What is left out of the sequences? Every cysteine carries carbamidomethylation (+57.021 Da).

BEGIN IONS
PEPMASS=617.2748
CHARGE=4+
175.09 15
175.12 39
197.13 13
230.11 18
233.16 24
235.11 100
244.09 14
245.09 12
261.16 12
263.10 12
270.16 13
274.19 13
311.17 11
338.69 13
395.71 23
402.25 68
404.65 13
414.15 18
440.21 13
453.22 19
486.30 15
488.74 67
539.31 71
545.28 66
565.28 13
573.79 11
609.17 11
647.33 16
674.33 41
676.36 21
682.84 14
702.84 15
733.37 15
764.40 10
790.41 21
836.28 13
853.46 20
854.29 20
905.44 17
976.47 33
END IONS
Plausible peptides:
1. DFPVNEVFTQFLADNHHQVR, carrying an iron(III) ion in place of three protons (+52.911 Da) at an undetermined site	90%
Measured neutral mass: 2465.070 Da
Interpreted peaks:
  175.12 y(1)
  274.19 y(2)
  402.25 y(3)
  539.31 y(4)
  270.16 y(4)^2+
  676.36 y(5)
  338.69 y(5)^2+
  790.41 y(6)
  395.71 y(6)^2+
  905.44 y(7)
  453.22 y(7)^2+
  976.47 y(8)
  488.74 y(8)^2+
  545.28 y(9)^2+
  682.84 y(11)^2+
  733.37 y(12)^2+
  263.10 b(2)
  854.29 b(7)
  674.33 y(11)-17^2+
  245.09 b(2)-18
  836.28 b(7)-18
  235.11 a(2)
  197.13 PV internal
  230.11 TQ internal
  233.16 FL-28 internal
  261.16 FL internal
  311.17 PVN internal

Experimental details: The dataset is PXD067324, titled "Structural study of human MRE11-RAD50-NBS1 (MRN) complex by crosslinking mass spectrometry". The specimen is from Homo sapiens. Sample conditions: material: purified recombinant MRN complex with ATM and DNA; strain: Expi293F (expression host); treatment: BS3 crosslinking with 80 bp dsDNA, ATP and ATM; extract: in-gel trypsin digest. The sample was digested using trypsin. For these measurements the instrument was Orbitrap Exploris 480. The software merged each recognised isotope cluster into one peak at charge 1.